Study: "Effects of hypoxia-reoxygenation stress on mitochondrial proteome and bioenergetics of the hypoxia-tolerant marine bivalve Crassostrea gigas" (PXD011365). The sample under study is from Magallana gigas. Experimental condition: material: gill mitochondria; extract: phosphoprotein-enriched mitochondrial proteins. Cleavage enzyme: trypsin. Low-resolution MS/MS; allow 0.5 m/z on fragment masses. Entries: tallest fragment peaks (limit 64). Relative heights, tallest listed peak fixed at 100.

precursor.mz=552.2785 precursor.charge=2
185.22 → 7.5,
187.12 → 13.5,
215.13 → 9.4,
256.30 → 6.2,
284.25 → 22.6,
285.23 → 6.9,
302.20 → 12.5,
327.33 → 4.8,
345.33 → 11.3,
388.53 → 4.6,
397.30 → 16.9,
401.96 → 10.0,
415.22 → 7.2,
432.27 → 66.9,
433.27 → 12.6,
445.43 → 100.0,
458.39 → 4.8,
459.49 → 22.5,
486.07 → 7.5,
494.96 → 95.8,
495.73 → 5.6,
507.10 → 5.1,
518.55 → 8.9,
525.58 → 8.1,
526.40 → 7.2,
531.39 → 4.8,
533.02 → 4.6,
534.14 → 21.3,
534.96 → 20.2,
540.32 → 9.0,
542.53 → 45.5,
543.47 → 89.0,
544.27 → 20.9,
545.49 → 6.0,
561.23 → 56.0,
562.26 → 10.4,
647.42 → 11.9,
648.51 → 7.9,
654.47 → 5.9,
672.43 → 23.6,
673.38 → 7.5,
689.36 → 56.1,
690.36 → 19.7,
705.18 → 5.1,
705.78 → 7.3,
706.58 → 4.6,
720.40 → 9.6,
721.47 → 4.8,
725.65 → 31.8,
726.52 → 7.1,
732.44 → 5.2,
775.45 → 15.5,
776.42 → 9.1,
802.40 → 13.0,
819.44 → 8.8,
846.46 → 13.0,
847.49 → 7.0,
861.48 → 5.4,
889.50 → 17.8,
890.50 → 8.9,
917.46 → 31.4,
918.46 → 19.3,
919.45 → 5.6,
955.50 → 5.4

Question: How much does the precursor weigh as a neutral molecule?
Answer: Take the m/z, subtract 1.00728, multiply what remains by 2, and you get 1102.542 Da.

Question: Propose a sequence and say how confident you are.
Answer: DVSLKEPC[+57.0215]R
Conf.: almost certain

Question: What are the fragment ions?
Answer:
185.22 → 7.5 [none],
187.12 → 13.5 [a2],
215.13 → 9.4 [b2],
256.30 → 6.2 [none],
284.25 → 22.6 [b3-H2O],
285.23 → 6.9 [none],
302.20 → 12.5 [b3],
327.33 → 4.8 [none],
345.33 → 11.3 [y5++],
388.53 → 4.6 [none],
397.30 → 16.9 [b4-H2O],
401.96 → 10.0 [y6++],
415.22 → 7.2 [none],
432.27 → 66.9 [y3],
433.27 → 12.6 [y3 13C],
445.43 → 100.0 [y7++],
458.39 → 4.8 [none],
459.49 → 22.5 [none],
486.07 → 7.5 [none],
494.96 → 95.8 [y8++],
495.73 → 5.6 [none],
507.10 → 5.1 [none],
518.55 → 8.9 [none],
525.58 → 8.1 [none],
526.40 → 7.2 [none],
531.39 → 4.8 [none],
533.02 → 4.6 [none],
534.14 → 21.3 [none],
534.96 → 20.2 [none],
540.32 → 9.0 [none],
542.53 → 45.5 [none],
543.47 → 89.0 [p-H2O++],
544.27 → 20.9 [none],
545.49 → 6.0 [none],
561.23 → 56.0 [y4],
562.26 → 10.4 [y4 13C],
647.42 → 11.9 [none],
648.51 → 7.9 [none],
654.47 → 5.9 [b6-H2O],
672.43 → 23.6 [b6],
673.38 → 7.5 [b6 13C],
689.36 → 56.1 [y5],
690.36 → 19.7 [y5 13C],
705.18 → 5.1 [none],
705.78 → 7.3 [none],
706.58 → 4.6 [none],
720.40 → 9.6 [none],
721.47 → 4.8 [none],
725.65 → 31.8 [none],
726.52 → 7.1 [none],
732.44 → 5.2 [none],
775.45 → 15.5 [none],
776.42 → 9.1 [none],
802.40 → 13.0 [y6],
819.44 → 8.8 [none],
846.46 → 13.0 [none],
847.49 → 7.0 [none],
861.48 → 5.4 [none],
889.50 → 17.8 [y7],
890.50 → 8.9 [y7 13C],
917.46 → 31.4 [none],
918.46 → 19.3 [none],
919.45 → 5.6 [none],
955.50 → 5.4 [none]

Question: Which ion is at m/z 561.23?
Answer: m/z 561.23 corresponds to y4, i.e. the last 4 residues (EPCR), charge 1+.

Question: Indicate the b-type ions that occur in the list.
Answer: b2, b3 and b6.

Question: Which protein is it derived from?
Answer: Mitochondrial-processing peptidase subunit beta (A0A8W8LKQ2), residues 259 to 267 (other genes whose proteins hold it: 8).